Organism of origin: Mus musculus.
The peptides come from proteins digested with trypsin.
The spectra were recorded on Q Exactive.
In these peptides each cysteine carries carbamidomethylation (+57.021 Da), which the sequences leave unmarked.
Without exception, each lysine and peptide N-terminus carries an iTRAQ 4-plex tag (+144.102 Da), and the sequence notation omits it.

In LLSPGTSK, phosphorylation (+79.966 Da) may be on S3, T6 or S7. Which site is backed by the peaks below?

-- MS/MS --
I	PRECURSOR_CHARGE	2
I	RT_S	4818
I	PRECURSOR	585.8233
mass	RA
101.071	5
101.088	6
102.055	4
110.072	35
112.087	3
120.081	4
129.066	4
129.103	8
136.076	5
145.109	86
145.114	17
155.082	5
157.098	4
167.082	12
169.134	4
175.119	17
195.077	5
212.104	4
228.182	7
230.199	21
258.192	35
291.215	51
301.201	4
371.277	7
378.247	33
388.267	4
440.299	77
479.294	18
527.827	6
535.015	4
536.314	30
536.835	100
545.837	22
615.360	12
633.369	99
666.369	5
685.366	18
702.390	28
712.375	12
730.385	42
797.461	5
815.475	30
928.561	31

The evidence from y3 at 479.294, y4 at 536.314 and y5 at 633.369 fits S3 and not T6. The assignment to S3 agrees with y2 at 378.247, y4 at 536.314 and y5 at 633.369, while the assignment to S7 does not. Localized to S3: LLS(ph)PGTSK.

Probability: 99%
Ion assignments: {"tag ion": 145.109, "int PG": 155.082, "a1": 230.199, "b1": 258.192, "y1": 291.215, "b2": 371.277, "y2": 378.247, "b3-98": 440.299, "y3": 479.294, "y4": 536.314, "precursor-98(2+)": 536.835, "y5-18": 615.360, "y5": 633.369, "y6-98": 702.390, "y7-98": 815.475}